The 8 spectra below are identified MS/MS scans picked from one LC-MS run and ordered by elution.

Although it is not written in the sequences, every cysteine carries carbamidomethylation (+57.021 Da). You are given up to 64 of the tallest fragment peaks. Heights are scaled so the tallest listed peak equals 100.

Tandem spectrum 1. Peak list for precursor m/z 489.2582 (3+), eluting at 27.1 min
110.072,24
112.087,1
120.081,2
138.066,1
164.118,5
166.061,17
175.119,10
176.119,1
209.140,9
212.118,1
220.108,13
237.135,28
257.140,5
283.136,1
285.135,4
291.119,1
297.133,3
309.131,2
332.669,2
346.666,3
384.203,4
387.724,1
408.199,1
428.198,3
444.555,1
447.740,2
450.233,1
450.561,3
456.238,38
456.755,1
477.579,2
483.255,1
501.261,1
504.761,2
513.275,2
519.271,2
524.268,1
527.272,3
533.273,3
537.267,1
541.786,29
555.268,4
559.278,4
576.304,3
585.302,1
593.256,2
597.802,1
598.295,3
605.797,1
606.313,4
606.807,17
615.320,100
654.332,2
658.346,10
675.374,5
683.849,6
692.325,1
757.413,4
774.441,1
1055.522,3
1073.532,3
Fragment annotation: 110.072 = immonium H, 112.087 = immonium R-17, 120.081 = immonium F, 175.119 = y1, 209.140 = a2, 237.135 = b2, 257.140 = internal-HF-28, 285.135 = internal-HF, 309.131 = internal-GNH, 346.666 = b6(2+), 384.203 = b3, 387.724 = y6(2+), 408.199 = internal-GNHV, 447.740 = y7-17(2+), 456.238 = y11(3+), 483.255 = prec-18(3+), 501.261 = internal-VMNR, 504.761 = y8-17(2+), 513.275 = y8(2+), 527.272 = a5, 533.273 = y9-17(2+), 541.786 = y9(2+), 555.268 = b5, 559.278 = y4-17, 576.304 = y4, 606.807 = y10-17(2+), 615.320 = y10(2+), 658.346 = y5-17, 675.374 = y5, 683.849 = y11(2+), 692.325 = b6, 757.413 = y6-17, 774.441 = y6
Putative peptide: VHFGNHVVMNRR [0.99]
Modified residues: none; Formula: C63H100N24O15S; Mass error: +0.5 ppm; Explained intensity: 80%; Taxon: Homo sapiens; Order not fixed by the main ion series: M9-R11

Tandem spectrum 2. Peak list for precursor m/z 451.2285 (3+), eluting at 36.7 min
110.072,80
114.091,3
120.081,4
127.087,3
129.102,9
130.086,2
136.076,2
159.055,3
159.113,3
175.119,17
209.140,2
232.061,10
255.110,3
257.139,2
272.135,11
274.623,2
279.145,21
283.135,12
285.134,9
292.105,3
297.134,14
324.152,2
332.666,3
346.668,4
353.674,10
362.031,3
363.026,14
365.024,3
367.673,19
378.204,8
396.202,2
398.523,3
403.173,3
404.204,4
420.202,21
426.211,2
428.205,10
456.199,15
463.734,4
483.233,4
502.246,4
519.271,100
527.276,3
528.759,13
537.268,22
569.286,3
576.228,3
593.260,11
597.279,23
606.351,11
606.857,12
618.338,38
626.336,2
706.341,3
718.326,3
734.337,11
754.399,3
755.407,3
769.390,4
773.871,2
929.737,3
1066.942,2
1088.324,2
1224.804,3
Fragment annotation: 110.072 = immonium H, 114.091 = a1, 120.081 = immonium F, 175.119 = y1, 257.139 = internal-HF-28, 272.135 = y2-17, 279.145 = b2, 285.134 = internal-HF, 367.673 = b6(2+), 378.204 = y6(2+), 403.173 = y3-17, 404.204 = y10(3+), 420.202 = y3, 426.211 = b3, 456.199 = internal-HFGN, 463.734 = y8(2+), 483.233 = b4, 502.246 = y4-17, 519.271 = y4, 528.759 = y9-17(2+), 537.268 = y9(2+), 569.286 = a5, 597.279 = b5, 618.338 = y5, 706.341 = a6, 734.337 = b6
Putative peptide: [Acetyl]-VHFGNHVVMNR [0.99]
Modified residues: acetylation on the N-terminus; Formula: C59H90N20O15S; Mass error: +1.6 ppm; Explained intensity: 70%; Taxon: Homo sapiens; Order not fixed by the main ion series: M9-N10

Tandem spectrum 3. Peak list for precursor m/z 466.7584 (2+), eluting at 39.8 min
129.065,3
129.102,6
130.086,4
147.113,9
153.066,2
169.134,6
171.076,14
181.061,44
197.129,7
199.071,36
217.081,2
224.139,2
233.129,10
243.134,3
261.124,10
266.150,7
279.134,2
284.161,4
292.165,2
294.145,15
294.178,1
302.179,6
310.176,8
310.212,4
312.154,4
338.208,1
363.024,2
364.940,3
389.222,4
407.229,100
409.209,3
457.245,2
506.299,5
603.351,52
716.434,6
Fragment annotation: 129.102 = y1-18, 130.086 = y1-17, 147.113 = y1, 169.134 = internal-PV-28, 197.129 = internal-PV, 199.071 = b2-18, 217.081 = b2, 233.129 = internal-PY-28, 261.124 = internal-PY, 292.165 = y2-18, 302.179 = y5(2+), 310.176 = y2, 310.212 = internal-LPV, 312.154 = b3-18, 407.229 = y3, 409.209 = b4-18, 457.245 = internal-PVPY, 506.299 = y4, 603.351 = y5, 716.434 = y6
Putative peptide: [Acetyl]-SSLPVPYK [0.99]
Modified residues: acetylation on the N-terminus; Formula: C44H69N9O13; Mass error: +0.8 ppm; Explained intensity: 72%; Taxon: Homo sapiens; Order not fixed by the main ion series: S1-S2

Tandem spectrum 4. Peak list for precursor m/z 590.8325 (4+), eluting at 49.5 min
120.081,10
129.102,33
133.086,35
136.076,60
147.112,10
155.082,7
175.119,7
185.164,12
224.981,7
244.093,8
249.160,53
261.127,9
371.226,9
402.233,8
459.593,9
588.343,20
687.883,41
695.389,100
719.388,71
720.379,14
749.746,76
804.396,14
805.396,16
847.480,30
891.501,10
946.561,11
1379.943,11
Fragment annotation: 120.081 = immonium F, 136.076 = immonium Y, 175.119 = y1, 249.160 = a2, 588.343 = y5, 687.883 = y12(2+), 695.389 = y18(3+), 719.388 = y6, 749.746 = y19(3+), 847.480 = y7, 946.561 = y8
Putative peptide: IYGFVHRIPPSFVKMVQVSR [0.90]
Modified residues: none; Formula: C111H174N30O25S; Mass error: +0.9 ppm; Explained intensity: 69%; Taxon: Homo sapiens; Order not fixed by the main ion series: G3-I8, P9-F12, V16-S19

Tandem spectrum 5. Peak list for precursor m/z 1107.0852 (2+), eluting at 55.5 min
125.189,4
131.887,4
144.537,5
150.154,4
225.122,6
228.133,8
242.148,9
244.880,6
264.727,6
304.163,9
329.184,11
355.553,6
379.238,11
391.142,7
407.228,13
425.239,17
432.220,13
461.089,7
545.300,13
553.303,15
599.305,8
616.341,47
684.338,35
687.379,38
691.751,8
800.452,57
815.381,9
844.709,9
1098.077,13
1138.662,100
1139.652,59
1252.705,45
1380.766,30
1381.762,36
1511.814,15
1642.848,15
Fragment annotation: 225.122 = b2-17, 228.133 = internal-VQ, 242.148 = b2, 304.163 = y2, 329.184 = internal-TVQ, 425.239 = b4-17, 432.220 = y3, 545.300 = y4, 553.303 = b5-17, 616.341 = y5, 684.338 = b6-17, 687.379 = y6, 815.381 = b7-17, 1098.077 = prec-17(2+), 1138.662 = y10, 1252.705 = y11, 1380.766 = y12, 1381.762 = y12+i, 1511.814 = y13, 1642.848 = y14
Putative peptide: QLTVQMMQNPQILAALQER as its M+1 isotope [0.90]
Modified residues: none; Formula: C94H162N28O29S2; Explained intensity: 69%; Taxon: Homo sapiens; Order not fixed by the main ion series: Q1-L2, T3-Q5, P10-L13, E18-R19

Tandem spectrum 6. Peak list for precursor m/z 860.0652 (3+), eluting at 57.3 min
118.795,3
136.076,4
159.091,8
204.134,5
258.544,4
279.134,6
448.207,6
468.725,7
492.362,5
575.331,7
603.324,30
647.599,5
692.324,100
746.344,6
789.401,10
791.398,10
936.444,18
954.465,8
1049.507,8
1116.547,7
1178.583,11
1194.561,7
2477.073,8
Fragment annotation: 136.076 = immonium Y, 159.091 = immonium W, 204.134 = y2, 448.207 = y4, 468.725 = b7(2+), 575.331 = a5, 603.324 = b5, 692.324 = y6, 746.344 = b12-18(2+), 789.401 = b6, 791.398 = y7, 936.444 = b7, 954.465 = y8, 1049.507 = b8, 1178.583 = b9
Putative peptide: REFGIWM[Oxidation]LEETTDYVPFEDGK [0.99]
Modified residues: oxidation on M7; Formula: C117H168N26O38S; Mass error: +0.2 ppm; Explained intensity: 84%; Taxon: Homo sapiens; Order not fixed by the main ion series: R1-I5, E10-D13, P16-F17, E18-D19, G20-K21

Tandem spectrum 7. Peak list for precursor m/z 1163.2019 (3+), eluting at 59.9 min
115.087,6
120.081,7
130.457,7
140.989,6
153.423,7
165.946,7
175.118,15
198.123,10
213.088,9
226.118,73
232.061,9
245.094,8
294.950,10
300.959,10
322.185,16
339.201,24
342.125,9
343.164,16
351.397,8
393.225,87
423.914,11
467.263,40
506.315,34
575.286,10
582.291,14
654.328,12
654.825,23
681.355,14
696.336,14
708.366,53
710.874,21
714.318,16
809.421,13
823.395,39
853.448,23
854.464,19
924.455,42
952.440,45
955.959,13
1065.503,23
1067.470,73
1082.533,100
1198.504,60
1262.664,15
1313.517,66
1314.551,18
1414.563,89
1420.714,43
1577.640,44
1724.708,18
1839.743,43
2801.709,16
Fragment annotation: 120.081 = immonium F, 175.118 = y1, 198.123 = internal-PQ-28, 213.088 = internal-DP, 226.118 = internal-PQ, 322.185 = y2, 339.201 = internal-PQL, 343.164 = internal-IND, 393.225 = y3, 467.263 = internal-PQLQ, 506.315 = y4, 575.286 = b6-18, 654.328 = b12(2+), 654.825 = b12(2+)+i, 681.355 = internal-PQLQVD, 708.366 = y6, 710.874 = b13(2+), 823.395 = y7, 853.448 = b8, 952.440 = y8, 1065.503 = b10-17, 1067.470 = y9, 1082.533 = b10, 1198.504 = y10, 1313.517 = y11, 1414.563 = y12, 1420.714 = b13, 1577.640 = y13, 1724.708 = y14, 1839.743 = y15
Putative peptide: GTPIHSFINDPQLQVDFYTDMDEDSDIAFR as its M+1 isotope [0.90]
Modified residues: none; Formula: C154H224N38O53S; Explained intensity: 80%; Taxon: Homo sapiens; Order not fixed by the main ion series: G1-I8, N9-D10, P11-Q12, Q14-V15, S25-D26

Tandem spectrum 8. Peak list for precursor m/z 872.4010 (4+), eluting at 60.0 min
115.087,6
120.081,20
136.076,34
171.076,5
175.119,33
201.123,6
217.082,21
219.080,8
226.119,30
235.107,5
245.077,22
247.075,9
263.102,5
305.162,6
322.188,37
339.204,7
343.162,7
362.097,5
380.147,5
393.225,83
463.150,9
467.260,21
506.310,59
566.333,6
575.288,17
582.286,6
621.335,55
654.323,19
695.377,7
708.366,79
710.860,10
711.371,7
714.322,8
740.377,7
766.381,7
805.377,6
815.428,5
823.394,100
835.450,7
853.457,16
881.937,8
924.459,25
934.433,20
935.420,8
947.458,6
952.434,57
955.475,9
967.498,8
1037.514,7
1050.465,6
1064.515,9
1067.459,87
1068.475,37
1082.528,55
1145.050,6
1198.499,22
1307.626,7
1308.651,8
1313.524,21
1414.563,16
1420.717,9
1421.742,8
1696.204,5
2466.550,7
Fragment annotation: 120.081 = immonium F, 136.076 = immonium Y, 175.119 = y1, 217.082 = internal-TD, 219.080 = internal-DM-28, 226.119 = internal-PQ, 235.107 = internal-SF, 245.077 = internal-DE, 247.075 = internal-DM, 263.102 = internal-DF, 305.162 = y2-17, 322.188 = y2, 339.204 = internal-PQL, 343.162 = internal-IND, 380.147 = internal-YTD, 393.225 = y3, 463.150 = internal-TDMD, 467.260 = internal-PQLQ, 506.310 = y4, 566.333 = internal-PQLQV, 575.288 = b6-18, 621.335 = y5, 654.323 = b12(2+), 708.366 = y6, 710.860 = b13(2+), 740.377 = b7, 766.381 = b14-17(2+), 805.377 = y7-18, 815.428 = b15-18(2+), 823.394 = y7, 835.450 = b8-18, 853.457 = b8, 881.937 = b16(2+), 934.433 = y8-18, 935.420 = y8-17, 952.434 = y8, 955.475 = b17(2+), 967.498 = b9, 1064.515 = b10-18, 1067.459 = y9, 1082.528 = b10, 1145.050 = b20(2+), 1198.499 = y10, 1307.626 = b12, 1313.524 = y11, 1414.563 = y12, 1420.717 = b13
Putative peptide: GTPIHSFINDPQLQVDFYTDMDEDSDIAFR [0.99]
Modified residues: none; Formula: C154H224N38O53S; Mass error: +0.8 ppm; Explained intensity: 87%; Taxon: Homo sapiens; Order not fixed by the main ion series: G1-F7, P11-Q12, Q14-D16

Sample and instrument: The sample material stems from Homo sapiens. The proteins had been digested by trypsin. Peptide fragmentation: HCD.